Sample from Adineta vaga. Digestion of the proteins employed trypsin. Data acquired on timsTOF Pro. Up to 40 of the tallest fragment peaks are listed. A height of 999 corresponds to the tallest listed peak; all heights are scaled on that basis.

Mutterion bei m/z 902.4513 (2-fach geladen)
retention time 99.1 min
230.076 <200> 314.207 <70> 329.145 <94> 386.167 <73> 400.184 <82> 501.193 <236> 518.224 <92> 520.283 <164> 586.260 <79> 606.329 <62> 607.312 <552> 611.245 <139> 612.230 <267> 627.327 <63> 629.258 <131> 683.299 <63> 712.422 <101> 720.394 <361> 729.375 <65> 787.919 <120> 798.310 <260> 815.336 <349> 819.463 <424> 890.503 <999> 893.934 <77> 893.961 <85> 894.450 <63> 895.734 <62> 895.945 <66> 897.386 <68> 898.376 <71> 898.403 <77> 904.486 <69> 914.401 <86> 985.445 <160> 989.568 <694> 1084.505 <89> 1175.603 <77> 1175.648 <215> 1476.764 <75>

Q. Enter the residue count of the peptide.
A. 16 residues in total.

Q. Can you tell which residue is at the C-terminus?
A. Residue: lysine (K).

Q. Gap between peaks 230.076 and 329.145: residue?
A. The two peaks differ by 99.069; this matches valine (V), residue mass 99.068.

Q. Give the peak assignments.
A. y4 (520.28), y5 (607.31), y6 (720.39), y7 (819.46), y8 (890.50), y9 (989.57), y10 (1175.65), y14^2+ (787.92), b2 (230.08), b3 (329.15), b4 (386.17), b5 (501.19), b6 (629.26), b7 (815.34), b8 (914.40), b9 (985.45), b10 (1084.51), y13-H2O^2+ (729.38), b6-H2O (611.25), b6-NH3 (612.23), b7-NH3 (798.31), parent-NH3^2+ (893.93), internal VGDQ (400.18)

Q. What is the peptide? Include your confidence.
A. DNVGDQWVAVISEIMK (prob. 0.99)

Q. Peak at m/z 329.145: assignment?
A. m/z 329.145 is due to b3, that is, the first 3 residues (DNV), charge 1+.